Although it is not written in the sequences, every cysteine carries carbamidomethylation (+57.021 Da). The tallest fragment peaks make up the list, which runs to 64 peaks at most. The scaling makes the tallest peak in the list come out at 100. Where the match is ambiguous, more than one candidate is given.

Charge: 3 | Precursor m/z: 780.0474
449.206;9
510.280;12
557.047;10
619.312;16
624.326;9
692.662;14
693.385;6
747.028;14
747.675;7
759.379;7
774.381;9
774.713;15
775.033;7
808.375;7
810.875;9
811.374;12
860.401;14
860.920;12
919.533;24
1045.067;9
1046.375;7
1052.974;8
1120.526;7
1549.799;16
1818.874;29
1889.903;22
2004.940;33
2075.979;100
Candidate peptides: unknown

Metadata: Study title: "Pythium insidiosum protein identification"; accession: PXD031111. Sample origin: Pythium sp. PV So7. Recorded for this sample: strain: Pi-S; material: cell-free culture filtrate; medium: Sabouraud dextrose broth; time: 7 days; treatment: 37 °C (body temperature). Proteolysis: trypsin. Instrument of acquisition: Bruker Daltonics micrOTOF series.